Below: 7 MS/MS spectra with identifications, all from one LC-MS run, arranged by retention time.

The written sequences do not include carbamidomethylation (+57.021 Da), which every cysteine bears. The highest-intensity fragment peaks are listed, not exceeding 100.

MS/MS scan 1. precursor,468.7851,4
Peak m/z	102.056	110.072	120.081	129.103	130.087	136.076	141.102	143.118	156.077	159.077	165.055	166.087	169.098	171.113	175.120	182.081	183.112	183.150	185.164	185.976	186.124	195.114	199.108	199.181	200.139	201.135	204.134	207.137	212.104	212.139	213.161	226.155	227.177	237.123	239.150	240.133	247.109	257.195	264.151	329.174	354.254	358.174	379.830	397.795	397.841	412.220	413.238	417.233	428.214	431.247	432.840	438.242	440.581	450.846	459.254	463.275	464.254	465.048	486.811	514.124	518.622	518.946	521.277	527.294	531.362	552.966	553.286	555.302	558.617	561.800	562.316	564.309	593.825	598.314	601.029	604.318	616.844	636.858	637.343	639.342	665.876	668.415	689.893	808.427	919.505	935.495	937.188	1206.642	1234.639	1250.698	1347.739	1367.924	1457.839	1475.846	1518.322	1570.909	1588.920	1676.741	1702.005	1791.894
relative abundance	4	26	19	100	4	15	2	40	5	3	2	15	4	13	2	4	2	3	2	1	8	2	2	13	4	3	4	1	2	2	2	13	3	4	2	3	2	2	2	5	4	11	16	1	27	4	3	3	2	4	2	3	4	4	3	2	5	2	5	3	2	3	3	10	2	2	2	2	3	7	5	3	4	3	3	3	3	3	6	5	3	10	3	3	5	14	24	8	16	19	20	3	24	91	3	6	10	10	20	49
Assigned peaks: 204.134 y2 +GK; 531.362 y5 +KAK; 668.415 y6 +H; 561.800 y10^2; 1250.698 y11 +K; 689.893 y12^2 +K; 1475.846 y13 +P; 1588.920 y14 +L; 1702.005 y15 +L; 601.029 y16^3 +V; 171.113 b2 +AV; 129.103 y1-H2O; 130.087 y1-NH3; 186.124 y2-H2O; 438.242 y8-NH3^2; 553.286 y10-NH3^2; 616.844 y11-H2O^2; 1457.839 y13-H2O; 1570.909 y14-H2O; 143.118 a2; 102.056 immonium E; 110.072 immonium H
Matches:
* AVLLPKKTESHHKAKGK, secure
Chemical formula: C84H146N26O22; Calculated mass: 1871.1105 Da

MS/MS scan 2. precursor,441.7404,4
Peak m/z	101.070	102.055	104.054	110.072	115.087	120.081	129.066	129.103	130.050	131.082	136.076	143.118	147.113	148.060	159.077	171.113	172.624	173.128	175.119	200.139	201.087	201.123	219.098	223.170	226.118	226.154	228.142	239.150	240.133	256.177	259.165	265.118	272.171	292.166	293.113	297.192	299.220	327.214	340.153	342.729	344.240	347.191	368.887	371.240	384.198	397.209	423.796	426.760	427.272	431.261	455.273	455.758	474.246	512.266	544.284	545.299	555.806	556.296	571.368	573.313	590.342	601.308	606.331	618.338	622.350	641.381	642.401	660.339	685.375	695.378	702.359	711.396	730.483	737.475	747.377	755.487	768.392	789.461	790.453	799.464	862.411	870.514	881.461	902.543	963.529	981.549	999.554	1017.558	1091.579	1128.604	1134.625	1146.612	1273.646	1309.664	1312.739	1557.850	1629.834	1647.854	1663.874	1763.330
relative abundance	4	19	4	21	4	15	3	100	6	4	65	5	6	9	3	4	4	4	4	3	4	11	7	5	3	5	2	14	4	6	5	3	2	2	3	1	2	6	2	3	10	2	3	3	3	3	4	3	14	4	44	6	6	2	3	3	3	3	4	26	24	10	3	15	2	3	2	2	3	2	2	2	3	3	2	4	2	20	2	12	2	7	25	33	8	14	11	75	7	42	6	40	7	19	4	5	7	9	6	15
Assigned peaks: 148.060 y1 +E; 219.098 y2 +A; 347.191 y3 +K; 789.461 y7; 902.543 y8 +I; 1017.558 y9 +D; 1146.612 y10 +E; 1309.664 y11 +Y; 256.177 b2 +VR; 327.214 b3 +A; 455.273 b4 +Q; 228.142 b4^2; 618.338 b5 +Y; 747.377 b6 +E; 862.411 b7 +D; 130.050 y1-H2O; 201.087 y2-H2O; 545.299 y5-NH3; 999.554 y9-H2O; 1128.604 y10-H2O; 1647.854 y14-NH3; 239.150 b2-NH3; 120.081 b2-NH3^2; 601.308 b5-NH3; 299.220 a3; 590.342 a5; 200.139 internal-KA; 265.118 internal-YE-CO; 293.113 internal-YE; 101.070 immonium Q; 102.055 immonium E; 136.076 immonium Y
Matches:
* VRAQYEDIARKSKAE, secure
Chemical formula: C75H126N24O25; Calculated mass: 1762.9326 Da; Protein: Keratin, type II cytoskeletal 4 (Krt4, P07744); Position in protein: 320-334

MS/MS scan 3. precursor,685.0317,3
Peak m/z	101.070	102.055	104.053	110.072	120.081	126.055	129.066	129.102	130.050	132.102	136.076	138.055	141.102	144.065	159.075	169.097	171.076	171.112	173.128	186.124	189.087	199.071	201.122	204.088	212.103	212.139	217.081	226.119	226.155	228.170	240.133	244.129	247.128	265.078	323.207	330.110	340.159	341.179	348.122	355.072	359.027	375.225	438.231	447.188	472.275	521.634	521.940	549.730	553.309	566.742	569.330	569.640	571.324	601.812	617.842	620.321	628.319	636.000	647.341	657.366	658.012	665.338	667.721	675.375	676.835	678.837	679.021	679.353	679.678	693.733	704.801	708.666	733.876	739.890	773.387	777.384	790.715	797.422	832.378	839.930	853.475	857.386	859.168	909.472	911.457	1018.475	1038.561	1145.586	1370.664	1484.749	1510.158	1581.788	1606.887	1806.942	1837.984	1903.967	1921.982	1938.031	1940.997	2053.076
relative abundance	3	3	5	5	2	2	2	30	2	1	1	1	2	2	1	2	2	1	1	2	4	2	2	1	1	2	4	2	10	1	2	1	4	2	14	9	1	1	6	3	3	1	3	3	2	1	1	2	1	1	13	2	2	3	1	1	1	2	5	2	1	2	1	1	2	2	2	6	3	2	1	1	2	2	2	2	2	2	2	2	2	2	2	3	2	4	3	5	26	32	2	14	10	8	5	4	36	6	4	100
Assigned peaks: 132.102 y1 +L; 247.128 y2 +D; 375.225 y3 +K; 472.275 y4 +P; 569.330 y5 +P; 675.375 y14^2; 739.890 y15^2 +E; 1606.887 y16 +K; 853.475 y17^2 +V; 1938.031 y19 +TM; 217.081 b2 +DT; 348.122 b3 +M; 447.188 b4 +V; 832.378 b7 +KEQ; 1145.586 b10 +KGK; 601.812 b11^2 +G; 1484.749 b15; 1581.788 b16 +P; 839.930 b17^2 +P; 1806.942 b18 +K; 1921.982 b19 +D; 199.071 b2-H2O; 330.110 b3-H2O; 733.876 b15-H2O^2; 1903.967 b19-H2O; 189.087 a2; 679.021 prec-H2O^3; 679.353 prec-NH3^3; 2053.076 prec; 212.103 internal-GPG; 226.119 internal-GAP; 323.207 internal-PPK; 341.179 internal-PKD; 438.231 internal-PPKD; 101.070 immonium Q; 102.055 immonium E; 104.053 immonium M
Matches:
* DTMVKEQKGKGPGGAPPKDL, secure
Chemical formula: C88H149N25O29S; Calculated mass: 2052.0674 Da; Protein: Gastrokine-1 (Gkn1, Q9CR36); Position in protein: 98-117

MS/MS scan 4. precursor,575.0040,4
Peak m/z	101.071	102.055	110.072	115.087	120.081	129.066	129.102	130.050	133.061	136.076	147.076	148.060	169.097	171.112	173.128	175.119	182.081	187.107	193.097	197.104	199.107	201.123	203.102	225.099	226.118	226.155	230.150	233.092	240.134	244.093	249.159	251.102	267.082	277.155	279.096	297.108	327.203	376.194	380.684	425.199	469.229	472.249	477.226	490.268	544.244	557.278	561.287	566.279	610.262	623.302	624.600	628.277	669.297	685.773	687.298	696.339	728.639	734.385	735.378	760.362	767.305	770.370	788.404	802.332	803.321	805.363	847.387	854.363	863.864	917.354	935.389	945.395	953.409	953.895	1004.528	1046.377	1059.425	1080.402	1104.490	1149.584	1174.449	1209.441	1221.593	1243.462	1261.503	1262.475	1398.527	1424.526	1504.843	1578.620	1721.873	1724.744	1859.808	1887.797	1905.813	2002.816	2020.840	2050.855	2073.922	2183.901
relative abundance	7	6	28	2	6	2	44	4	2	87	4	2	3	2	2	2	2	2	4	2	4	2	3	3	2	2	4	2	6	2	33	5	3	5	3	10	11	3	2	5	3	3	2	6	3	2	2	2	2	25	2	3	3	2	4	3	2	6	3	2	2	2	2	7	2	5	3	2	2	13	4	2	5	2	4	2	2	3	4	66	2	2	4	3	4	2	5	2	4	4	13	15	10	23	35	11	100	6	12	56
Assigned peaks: 297.108 y2 +YD; 425.199 y3 +K; 623.302 y5 +PT; 760.362 y6 +H; 380.684 y6^2; 847.387 y7 +S; 1104.490 y9 +EQ; 610.262 y10^2 +D; 1905.813 y17; 953.409 y17^2; 2020.840 y18 +D; 2183.901 y19 +Y; 728.639 y19^3; 277.155 b2 +IY; 279.096 y2-H2O; 1887.797 y17-H2O; 2002.816 y18-H2O; 249.159 a2; 129.066 internal-GA; 171.112 internal-PT-CO; 197.104 internal-SH-CO; 199.107 internal-PT; 225.099 internal-SH; 230.150 internal-TK; 327.203 internal-PTK; 101.071 immonium Q; 102.055 immonium E; 110.072 immonium H; 136.076 immonium Y
Matches:
* IYDGGARTEDDEQSHPTKYD, secure
Chemical formula: C96H141N27O39; Calculated mass: 2295.9880 Da; Protein: Claudin-18 (Cldn18, P56857); Position in protein: 243-262

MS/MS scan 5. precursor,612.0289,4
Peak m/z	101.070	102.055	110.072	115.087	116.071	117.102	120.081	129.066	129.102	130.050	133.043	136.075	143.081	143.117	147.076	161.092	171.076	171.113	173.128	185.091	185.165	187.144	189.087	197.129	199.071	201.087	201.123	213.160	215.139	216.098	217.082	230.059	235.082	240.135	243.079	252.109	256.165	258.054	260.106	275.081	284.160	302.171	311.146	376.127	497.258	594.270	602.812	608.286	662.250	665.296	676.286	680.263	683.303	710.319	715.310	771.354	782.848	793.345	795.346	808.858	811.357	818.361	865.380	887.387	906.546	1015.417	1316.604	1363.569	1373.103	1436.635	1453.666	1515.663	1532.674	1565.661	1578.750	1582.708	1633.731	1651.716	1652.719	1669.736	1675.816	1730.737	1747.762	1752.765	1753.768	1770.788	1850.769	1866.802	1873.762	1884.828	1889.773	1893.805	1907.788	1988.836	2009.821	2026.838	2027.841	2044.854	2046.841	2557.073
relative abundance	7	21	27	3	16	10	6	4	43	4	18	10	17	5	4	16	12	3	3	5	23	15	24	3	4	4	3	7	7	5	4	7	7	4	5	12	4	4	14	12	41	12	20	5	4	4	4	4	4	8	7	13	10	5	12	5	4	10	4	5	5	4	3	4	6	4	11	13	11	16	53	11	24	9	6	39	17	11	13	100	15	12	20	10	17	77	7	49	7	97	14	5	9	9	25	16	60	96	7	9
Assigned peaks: 1453.666 y12; 1582.708 y13 +E; 1669.736 y14 +S; 1770.788 y15 +T; 1884.828 y16 +N; 2044.854 y17 +C; 715.310 y18^3 +V; 189.087 b2 +ST; 302.171 b3 +I; 1633.731 b15; 252.109 y2-H2O; 1436.635 y12-NH3; 782.848 y13-H2O^2; 1651.716 y14-H2O; 1652.719 y14-NH3; 1752.765 y15-H2O; 1753.768 y15-NH3; 1866.802 y16-H2O; 2026.838 y17-H2O; 2027.841 y17-NH3; 171.076 b2-H2O; 284.160 b3-H2O; 808.858 b15-NH3^2; 161.092 a2; 185.165 internal-IV-CO; 187.144 internal-TI-CO; 197.129 internal-TI-H2O; 199.071 internal-SE-H2O; 213.160 internal-IV; 215.139 internal-TI; 216.098 internal-NT; 217.082 internal-SE; 260.106 internal-VC; 275.081 internal-CN; 376.127 internal-CNT; 101.070 immonium Q; 102.055 immonium E; 110.072 immonium H; 133.043 immonium C(cam)
Matches:
* STIVCNTSEGGRWGQEQRENH, probable
Chemical formula: C98H153N35O37S; Calculated mass: 2444.0887 Da; Protein: Galectin-2 (Lgals2, Q9CQW5); Position in protein: 53-73

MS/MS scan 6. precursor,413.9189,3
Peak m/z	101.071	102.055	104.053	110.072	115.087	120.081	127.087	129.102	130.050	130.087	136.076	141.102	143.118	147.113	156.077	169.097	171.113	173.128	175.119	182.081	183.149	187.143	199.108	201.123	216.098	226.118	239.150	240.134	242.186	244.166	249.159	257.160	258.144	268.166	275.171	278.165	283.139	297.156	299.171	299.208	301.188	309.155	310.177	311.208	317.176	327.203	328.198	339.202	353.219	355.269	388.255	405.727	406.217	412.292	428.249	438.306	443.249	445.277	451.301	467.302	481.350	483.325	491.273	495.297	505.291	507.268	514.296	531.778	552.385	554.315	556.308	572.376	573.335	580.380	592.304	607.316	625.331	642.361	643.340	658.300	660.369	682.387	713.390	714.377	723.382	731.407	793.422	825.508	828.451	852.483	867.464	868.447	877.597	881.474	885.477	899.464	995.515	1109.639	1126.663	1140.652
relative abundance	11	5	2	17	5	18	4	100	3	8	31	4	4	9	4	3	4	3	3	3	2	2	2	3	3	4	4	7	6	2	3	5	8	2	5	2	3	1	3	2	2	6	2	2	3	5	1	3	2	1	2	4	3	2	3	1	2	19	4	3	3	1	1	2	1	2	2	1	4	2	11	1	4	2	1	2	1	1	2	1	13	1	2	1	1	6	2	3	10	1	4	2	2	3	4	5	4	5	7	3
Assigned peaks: 147.113 y1 +K; 275.171 y2 +Q; 388.255 y3 +L; 445.277 y4 +G; 573.335 y5 +Q; 660.369 y6 +S; 731.407 y7 +A; 828.451 y8 +P; 885.477 y9 +G; 443.249 y9^2; 1126.663 y11 +KI; 242.186 b2 +LK; 355.269 b3 +I; 412.292 b4 +G; 580.380 b6 +PA; 129.102 y1-H2O; 130.087 y1-NH3; 257.160 y2-H2O; 258.144 y2-NH3; 428.249 y4-NH3; 556.308 y5-NH3; 642.361 y6-H2O; 643.340 y6-NH3; 713.390 y7-H2O; 714.377 y7-NH3; 405.727 y8-H2O^2; 406.217 y8-NH3^2; 867.464 y9-H2O; 868.447 y9-NH3; 491.273 y10-NH3^2; 1109.639 y11-NH3; 552.385 a6; 226.118 internal-GPA; 268.166 internal-IGP; 299.171 internal-QGL; 299.208 internal-KIG; 339.202 internal-IGPA; 101.071 immonium Q
Matches:
* LKIGPASQGLQK, secure
Chemical formula: C55H98N16O16; Calculated mass: 1238.7347 Da; Protein: Carbonic anhydrase 2 (Ca2, P00920); Position in protein: 147-158

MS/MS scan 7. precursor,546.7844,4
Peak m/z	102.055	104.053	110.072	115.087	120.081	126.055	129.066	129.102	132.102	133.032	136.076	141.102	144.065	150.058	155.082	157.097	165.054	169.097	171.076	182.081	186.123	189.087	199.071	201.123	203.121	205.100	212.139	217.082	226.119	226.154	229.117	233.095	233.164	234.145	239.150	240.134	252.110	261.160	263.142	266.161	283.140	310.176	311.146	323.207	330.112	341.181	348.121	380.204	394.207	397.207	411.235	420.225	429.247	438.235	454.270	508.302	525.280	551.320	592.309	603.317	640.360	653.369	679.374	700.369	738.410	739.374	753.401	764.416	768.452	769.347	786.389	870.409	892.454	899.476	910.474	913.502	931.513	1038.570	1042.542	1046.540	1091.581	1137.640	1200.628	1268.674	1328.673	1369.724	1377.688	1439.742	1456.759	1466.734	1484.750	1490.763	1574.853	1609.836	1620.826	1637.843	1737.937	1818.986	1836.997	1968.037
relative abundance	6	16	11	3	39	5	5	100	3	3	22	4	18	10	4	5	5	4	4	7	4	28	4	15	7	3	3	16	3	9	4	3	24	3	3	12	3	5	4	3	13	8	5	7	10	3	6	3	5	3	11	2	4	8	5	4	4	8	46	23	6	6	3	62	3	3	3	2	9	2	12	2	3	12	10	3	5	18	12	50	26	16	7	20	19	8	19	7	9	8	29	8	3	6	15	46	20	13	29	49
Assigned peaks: 150.058 y1 +M; 263.142 y2 +L; 603.317 y5 +PKD; 700.369 y6 +P; 1609.836 y16; 1737.937 y17 +K; 1836.997 y18 +V; 1968.037 y19 +M; 217.082 b2 +DT; 348.121 b3 +M; 1484.750 b15; 753.401 y7-H2O; 1818.986 y18-H2O; 199.071 b2-H2O; 330.112 b3-H2O; 1466.734 b15-H2O; 189.087 a2; 1456.759 a15; 226.119 internal-GAP; 283.140 internal-PGGA; 323.207 internal-PPK; 341.181 internal-PKD; 438.235 internal-PPKD; 551.320 internal-PPKDL; 102.055 immonium E; 104.053 immonium M
Matches:
* DTMVKEQKGKGPGGAPPKDLM, probable
Chemical formula: C93H158N26O30S2; Calculated mass: 2183.1079 Da; Protein: Gastrokine-1 (Gkn1, Q9CR36); Position in protein: 98-118

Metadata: Origin (species): Mus musculus. Proteolytic digestion was not part of the sample preparation. Mass spectrometer: Q Exactive.